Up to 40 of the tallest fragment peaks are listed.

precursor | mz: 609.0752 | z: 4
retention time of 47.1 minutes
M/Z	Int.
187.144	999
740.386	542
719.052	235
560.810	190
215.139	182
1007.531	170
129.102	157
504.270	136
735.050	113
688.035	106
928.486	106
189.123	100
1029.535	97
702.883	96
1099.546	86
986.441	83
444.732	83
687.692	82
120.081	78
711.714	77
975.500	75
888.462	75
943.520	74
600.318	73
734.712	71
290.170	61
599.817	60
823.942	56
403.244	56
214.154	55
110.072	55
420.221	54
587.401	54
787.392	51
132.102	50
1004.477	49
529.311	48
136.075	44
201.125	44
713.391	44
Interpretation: TISANGDKEIGNIISDAM(+15.99)KKVGR [90%]
Molecular formula: C101H177N31O36S | Precursor error: +1.0 ppm | Share of listed intensity explained: 59% | Backbone bonds with an ion: 9 of 22 | Protein match: 60 kDa heat shock protein, mitochondrial (HSPD1, P10809) | Protein positions: 173-195 | Protein's organism: Homo sapiens | Measured neutral mass: 2432.272 Da
Peaks accounted for: {"a2": 187.144, "b2": 215.139, "y7++": 403.244, "y9++": 504.270, "y10++": 560.810, "y5": 587.401, "y19+++": 687.692, "y13++": 702.883, "b21+++": 734.712, "b21+++ isotope": 735.050, "y21+++": 740.386, "b8": 787.392, "y15++": 823.942, "y9": 1007.531, "b10": 1029.535}

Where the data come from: organism=Homo sapiens. Fragmentation method: HCD.